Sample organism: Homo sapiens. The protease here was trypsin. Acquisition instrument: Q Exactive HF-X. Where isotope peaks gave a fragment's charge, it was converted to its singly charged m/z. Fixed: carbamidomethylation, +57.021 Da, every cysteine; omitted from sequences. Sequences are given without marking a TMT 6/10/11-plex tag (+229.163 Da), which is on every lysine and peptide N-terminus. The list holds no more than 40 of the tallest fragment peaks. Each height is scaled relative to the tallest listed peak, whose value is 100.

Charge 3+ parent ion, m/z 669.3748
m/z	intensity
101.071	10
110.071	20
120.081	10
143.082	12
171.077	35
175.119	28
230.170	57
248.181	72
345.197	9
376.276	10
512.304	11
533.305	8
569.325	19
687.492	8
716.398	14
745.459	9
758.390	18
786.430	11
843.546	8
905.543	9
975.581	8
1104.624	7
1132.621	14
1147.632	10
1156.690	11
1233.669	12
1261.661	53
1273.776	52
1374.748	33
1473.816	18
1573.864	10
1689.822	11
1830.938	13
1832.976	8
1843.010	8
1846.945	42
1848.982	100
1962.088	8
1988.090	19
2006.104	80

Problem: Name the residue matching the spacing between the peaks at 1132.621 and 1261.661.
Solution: The step is 129.040; glutamate (E) has residue mass 129.043 and matches it.

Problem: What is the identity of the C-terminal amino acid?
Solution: Arginine, R.

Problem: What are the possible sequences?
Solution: KQQCEELVTGTVR [99%]

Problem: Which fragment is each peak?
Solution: imm. Q = 101.071 | y1 = 175.119 | intact tag = 230.170 | y5 = 533.305 | a2 = 687.492 | y7 = 745.459 | b3 = 843.546 | a5 = 1104.624 | b5 = 1132.621 | a6 = 1233.669 | b6 = 1261.661 | b7 = 1374.748 | b8 = 1473.816 | precursor = 2006.104

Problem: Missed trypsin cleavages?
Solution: 1 skipped, after K1.

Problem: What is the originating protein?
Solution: Sorting nexin-4 (SNX4, O95219), residues 339 to 351.